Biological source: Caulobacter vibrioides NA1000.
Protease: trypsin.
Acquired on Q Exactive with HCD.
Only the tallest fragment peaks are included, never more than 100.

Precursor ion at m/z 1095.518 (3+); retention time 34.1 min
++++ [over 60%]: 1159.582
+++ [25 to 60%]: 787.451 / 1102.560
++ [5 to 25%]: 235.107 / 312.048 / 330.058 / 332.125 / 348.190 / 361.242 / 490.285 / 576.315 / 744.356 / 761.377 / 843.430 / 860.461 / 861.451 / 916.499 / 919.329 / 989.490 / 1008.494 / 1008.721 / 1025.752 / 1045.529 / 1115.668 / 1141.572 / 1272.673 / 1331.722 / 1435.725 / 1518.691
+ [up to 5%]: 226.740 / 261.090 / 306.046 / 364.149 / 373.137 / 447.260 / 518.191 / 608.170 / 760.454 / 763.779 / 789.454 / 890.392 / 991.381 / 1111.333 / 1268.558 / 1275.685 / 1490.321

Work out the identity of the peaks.
y3 +TIK	361.242
y4 +E	490.285
y7 +PSI	787.451
y8 +E	916.499
y9 +E	1045.529
y11 +GG	1159.582
y12 +L	1272.673
y13 +Y	1435.725
b2 +AY	235.107
b3 +L	348.190
b4 +V	447.260
b7 +ENA	761.377
b8 +V	860.461
b9 +E	989.490
b10 +L	1102.560
b14	1518.691
y11-H2O	1141.572
b7-NH3	744.356
b8-NH3	843.430
internal ME	261.090
internal AME	332.125
internal EAY	364.149
internal GGEE	373.137

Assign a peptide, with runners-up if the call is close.
1. AYLVENAVELDDDAMEAYLGGEEPSIETIK	99%

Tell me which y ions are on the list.
y3, y4, y7, y8, y9, y11, y12 and y13.